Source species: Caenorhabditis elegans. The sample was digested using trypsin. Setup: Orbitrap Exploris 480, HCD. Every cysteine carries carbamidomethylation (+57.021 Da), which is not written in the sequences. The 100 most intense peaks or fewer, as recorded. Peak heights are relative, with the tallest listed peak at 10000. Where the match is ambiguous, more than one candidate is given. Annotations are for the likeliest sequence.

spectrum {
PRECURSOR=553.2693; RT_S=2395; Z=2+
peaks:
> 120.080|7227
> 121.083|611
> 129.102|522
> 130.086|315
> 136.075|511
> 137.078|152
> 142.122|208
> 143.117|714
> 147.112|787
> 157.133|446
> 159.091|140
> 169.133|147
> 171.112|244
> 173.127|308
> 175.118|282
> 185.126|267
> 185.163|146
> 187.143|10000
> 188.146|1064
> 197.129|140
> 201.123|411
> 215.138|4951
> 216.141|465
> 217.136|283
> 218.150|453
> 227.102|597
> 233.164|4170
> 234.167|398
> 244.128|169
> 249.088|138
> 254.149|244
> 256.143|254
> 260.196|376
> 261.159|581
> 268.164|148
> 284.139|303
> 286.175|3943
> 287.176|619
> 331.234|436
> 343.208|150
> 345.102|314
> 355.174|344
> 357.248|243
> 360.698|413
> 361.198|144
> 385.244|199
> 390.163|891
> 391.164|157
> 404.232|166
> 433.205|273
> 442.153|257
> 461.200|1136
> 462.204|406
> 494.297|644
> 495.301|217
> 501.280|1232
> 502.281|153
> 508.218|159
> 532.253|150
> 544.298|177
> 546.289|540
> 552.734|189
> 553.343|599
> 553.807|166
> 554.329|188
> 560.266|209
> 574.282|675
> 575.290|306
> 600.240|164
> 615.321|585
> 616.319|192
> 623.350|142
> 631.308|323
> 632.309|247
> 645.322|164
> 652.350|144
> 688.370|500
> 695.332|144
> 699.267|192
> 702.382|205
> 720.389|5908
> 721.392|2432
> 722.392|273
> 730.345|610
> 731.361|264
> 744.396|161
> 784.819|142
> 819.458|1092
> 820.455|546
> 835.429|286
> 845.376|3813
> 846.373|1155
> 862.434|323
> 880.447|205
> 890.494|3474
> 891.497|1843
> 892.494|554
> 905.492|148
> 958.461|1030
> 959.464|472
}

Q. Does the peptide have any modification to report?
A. No, there is none to report.

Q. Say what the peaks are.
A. 147.112 is y1 +K, 218.150 is y2 +A, 404.232 is y3 +W, 501.280 is y4 +P, 615.321 is y5 +N, 730.345 is y6 +D, 845.376 is y7 +D, 958.461 is y8 +L, 261.159 is b2 +FL, 129.102 is y1-H2O, 130.086 is y1-NH3, 201.123 is y2-NH3, 233.164 is a2, 345.102 is int(DDN), 355.174 is int(PWA), 442.153 is int(DDNP), 120.080 is imm(F), 159.091 is imm(W), 121.083 is imm(F) 13C, 234.167 is a2 13C, 502.281 is y4 13C, 616.319 is y5 13C, 846.373 is y7 13C, 959.464 is y8 13C

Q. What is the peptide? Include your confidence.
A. FLDDNPWAK
Conf.: 99%

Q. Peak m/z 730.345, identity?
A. The peak at m/z 730.345 belongs to y6, i.e. the last 6 residues (DNPWAK), charge 1+.

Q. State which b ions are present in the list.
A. b2.